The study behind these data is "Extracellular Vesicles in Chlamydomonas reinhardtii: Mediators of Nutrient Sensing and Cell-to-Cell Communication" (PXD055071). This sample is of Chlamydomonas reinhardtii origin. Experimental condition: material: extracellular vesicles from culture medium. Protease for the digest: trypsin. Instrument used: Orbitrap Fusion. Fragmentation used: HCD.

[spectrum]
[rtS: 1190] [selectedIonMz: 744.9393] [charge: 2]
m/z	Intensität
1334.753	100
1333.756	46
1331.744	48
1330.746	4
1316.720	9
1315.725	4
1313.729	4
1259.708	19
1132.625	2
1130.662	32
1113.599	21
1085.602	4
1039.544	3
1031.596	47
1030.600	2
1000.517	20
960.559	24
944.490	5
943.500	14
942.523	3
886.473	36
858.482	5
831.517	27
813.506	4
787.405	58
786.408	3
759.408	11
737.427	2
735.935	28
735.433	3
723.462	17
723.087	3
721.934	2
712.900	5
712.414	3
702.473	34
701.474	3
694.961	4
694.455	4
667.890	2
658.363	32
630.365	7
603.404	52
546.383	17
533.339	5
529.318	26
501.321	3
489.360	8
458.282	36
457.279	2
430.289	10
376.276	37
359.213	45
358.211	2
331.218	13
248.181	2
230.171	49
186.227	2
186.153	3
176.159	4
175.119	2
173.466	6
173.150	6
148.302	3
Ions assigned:
b5: 787.405
y4: 603.404
whole tag: 230.171
y8: 1031.596
b1: 359.213
y1: 376.276
b6: 886.473
b2: 458.282
y5: 702.473
b4: 658.363
y9: 1130.662
p-H2O++: 735.935
y6: 831.517
b3: 529.318
y7: 960.559
b9: 1113.599
b8: 1000.517
y3: 546.383
b7: 943.500
a1: 331.218
a5: 759.408
a2: 430.289
y2: 489.360
a4: 630.365
a6: 858.482
a9: 1085.602
y6-H2O: 813.506
a3: 501.321
Best match: [+229.1629]-EVAEEVGGLK[+229.1629]
Est. probability: 99%
Competing matches: none in contention
Modified residues: a TMT 6/10/11-plex tag on the N-terminus and a TMT 6/10/11-plex tag on K10
Formula: C60[13C]8H115N13[15N]2O21
Theoretical neutral mass: 1487.8601 Da
Error: +2.6 ppm
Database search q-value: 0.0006
Species: Chlamydomonas reinhardtii
Precursor neutral mass: 1487.864 Da
Stretches of unproven order: none